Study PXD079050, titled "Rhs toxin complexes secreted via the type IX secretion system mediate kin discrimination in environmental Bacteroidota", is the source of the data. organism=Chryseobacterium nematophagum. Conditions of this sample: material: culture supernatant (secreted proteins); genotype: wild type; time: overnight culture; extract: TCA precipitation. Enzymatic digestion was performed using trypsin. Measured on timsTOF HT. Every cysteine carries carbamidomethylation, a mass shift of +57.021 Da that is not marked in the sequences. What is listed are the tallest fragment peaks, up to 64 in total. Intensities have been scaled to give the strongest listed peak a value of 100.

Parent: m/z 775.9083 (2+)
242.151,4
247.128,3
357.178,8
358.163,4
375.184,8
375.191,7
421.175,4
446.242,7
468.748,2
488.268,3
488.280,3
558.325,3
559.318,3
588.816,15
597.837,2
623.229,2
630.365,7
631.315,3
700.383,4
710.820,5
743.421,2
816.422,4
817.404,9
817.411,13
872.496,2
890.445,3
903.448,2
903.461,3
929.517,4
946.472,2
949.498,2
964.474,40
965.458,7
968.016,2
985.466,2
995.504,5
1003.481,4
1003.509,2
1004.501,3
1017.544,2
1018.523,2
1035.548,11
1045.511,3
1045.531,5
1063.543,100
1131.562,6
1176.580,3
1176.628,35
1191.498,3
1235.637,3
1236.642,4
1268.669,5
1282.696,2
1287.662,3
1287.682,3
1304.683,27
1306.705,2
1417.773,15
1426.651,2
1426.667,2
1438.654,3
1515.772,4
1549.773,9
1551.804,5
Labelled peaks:
247.128 y2 +LD
375.184 y3 +Q
488.268 y4 +I
817.404 b8
964.474 b9 +F
1063.543 b10 +V
1176.628 b11 +I
588.816 b11(2+)
1304.683 b12 +Q
1417.773 b13 +L
357.178 y3-18
358.163 y3-17
946.472 b9-18
1045.531 b10-18
1287.662 b12-17
700.383 b13-18(2+)
1035.548 a10
242.151 internal-IQ
Assignment: KAVNTSTDFVIQLD - 90%
Modified residues: none | Molecular formula: C68H111N17O24 | Calculated monoisotopic mass: 1549.7988 Da | Precursor error: +2.1 ppm | Explained intensity: 63% | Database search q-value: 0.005 | Precursor neutral mass: 1549.802 Da | Stretches of unproven order: K1-D8